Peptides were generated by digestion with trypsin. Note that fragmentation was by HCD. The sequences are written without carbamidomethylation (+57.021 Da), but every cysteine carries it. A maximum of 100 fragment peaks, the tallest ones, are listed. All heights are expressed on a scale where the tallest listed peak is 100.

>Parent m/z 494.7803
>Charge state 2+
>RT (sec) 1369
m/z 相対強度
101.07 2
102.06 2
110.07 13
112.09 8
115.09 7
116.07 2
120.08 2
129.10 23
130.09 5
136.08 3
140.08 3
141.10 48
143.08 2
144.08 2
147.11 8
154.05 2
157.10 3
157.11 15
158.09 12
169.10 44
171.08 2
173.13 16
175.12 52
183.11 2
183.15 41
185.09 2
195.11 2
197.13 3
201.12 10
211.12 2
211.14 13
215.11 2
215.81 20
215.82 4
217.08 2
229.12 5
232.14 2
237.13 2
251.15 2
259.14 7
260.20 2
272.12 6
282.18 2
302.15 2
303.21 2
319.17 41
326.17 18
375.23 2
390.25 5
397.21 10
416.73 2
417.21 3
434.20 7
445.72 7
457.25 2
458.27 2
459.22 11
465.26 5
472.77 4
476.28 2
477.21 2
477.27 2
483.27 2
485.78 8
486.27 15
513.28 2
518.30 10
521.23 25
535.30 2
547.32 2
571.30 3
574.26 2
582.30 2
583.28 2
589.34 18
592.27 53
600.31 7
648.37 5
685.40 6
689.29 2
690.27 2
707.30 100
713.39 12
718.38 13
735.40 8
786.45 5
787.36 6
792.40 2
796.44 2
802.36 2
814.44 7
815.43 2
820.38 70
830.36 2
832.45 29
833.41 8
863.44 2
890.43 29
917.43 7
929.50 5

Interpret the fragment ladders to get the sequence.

Precursor m/z 494.7803 at 2+ works out to 987.546 Da neutral mass.

y ladder (C-terminus first), start = water + proton (19.018):
y1 175.12: +156.10 = R
y(n) 476.28: +301.16 = a stretch of undetermined residues
y(n) 547.32: +71.04 = A
y(n) 648.37: +101.05 = T
y(n) 735.40: +87.03 = S
y(n) 832.45: +97.05 = P
MH+ minus the last y ion: 156.10 = R

b ladder, read from the N-terminal end, beginning with a proton (1.007):
b(n) 513.28: +512.27 = a stretch of undetermined residues
b(n) 600.31: +87.03 = S
b(n) 713.39: +113.08 = L/I
b(n) 814.44: +101.05 = T
From the last b ion to the whole peptide (MH+ - H2O): 156.10 = R

RPSTASLTR, calculated mass 987.546 Da, is the peptide that was matched. The steps do not tell L from I, so the letters chosen there are not shown by the ladders.

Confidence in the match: very high, 99%
Annotated peaks: imm R-NH3 112.09, y1-H2O 157.11, y1-NH3 158.09, y1 175.12, b2-NH3 237.13, y2-NH3 259.14, y8 2+ 416.73, y4-H2O 458.27, y4 476.28, parent-H2O 2+ 485.78, parent-NH3 2+ 486.27, b5 513.28, y5 547.32, b6-H2O 582.30, b6-NH3 583.28, b6 600.31, y6 648.37, a7 685.40, b7 713.39, y7-NH3 718.38, y7 735.40, a8 786.45, b8-H2O 796.44, b8 814.44, y8-NH3 815.43, y8 832.45
Apparently also in the isolation window: APLDASDSGR/2 at m/z 494.74, with b2 169.10, y2 232.14, b3 282.18, y3 319.17, b4 397.21, y4 434.20, y5 521.23, y6 592.27, y7 707.30, y8 820.38, y9 917.43